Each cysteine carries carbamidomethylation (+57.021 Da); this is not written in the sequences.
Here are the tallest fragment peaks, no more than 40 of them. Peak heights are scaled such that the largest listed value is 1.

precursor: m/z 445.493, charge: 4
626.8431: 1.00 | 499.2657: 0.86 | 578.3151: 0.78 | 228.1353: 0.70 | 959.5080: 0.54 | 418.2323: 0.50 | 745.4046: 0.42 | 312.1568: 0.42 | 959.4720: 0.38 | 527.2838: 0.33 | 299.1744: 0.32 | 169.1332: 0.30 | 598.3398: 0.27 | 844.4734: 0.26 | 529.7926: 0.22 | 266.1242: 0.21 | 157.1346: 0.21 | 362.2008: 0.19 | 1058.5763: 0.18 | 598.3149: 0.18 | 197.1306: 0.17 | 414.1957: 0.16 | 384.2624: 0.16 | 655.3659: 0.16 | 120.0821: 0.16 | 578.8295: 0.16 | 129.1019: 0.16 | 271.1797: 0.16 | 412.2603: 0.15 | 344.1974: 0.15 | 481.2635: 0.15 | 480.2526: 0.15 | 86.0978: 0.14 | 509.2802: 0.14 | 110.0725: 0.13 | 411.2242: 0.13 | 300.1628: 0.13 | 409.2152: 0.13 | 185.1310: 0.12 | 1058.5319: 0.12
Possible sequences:
  AGVALDPPVDVFVHQSK (prob. 99%)
Modifications: none
Theoretical neutral mass: 1777.9363 Da
Bond coverage: 12 of 16
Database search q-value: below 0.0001
Organism: Homo sapiens
Observed mass: 1777.943 Da
Order not shown by the fragments: A1-V3, Q15-K17
Interpreted peaks:
362.2008,y3
499.2657,y4
598.3398,y5
745.4046,y6
844.4734,y7
959.5080,y8
480.2526,y8(2+)
1058.5763,y9
529.7926,y9(2+)
578.3151,y10(2+)
626.8431,y11(2+)
418.2323,y11(3+)
228.1353,b3
299.1744,b4
412.2603,b5
527.2838,b6
129.1019,y1-18
344.1974,y3-18
481.2635,y4-18
509.2802,b6-18
271.1797,a4
384.2624,a5
157.1346,int. AL-28
169.1332,int. PV-28
185.1310,int. AL
197.1306,int. PV
312.1568,int. PVD
411.2242,int. PVDV
86.0978,imm L/I
110.0725,imm H
120.0821,imm F

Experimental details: Taxonomy: Homo sapiens. Conditions of this sample: strain: 585A1 induced pluripotent stem cell line; material: cells. Enzymatic digestion was performed using trypsin. Measurements were performed with TripleTOF 5600 as the instrument.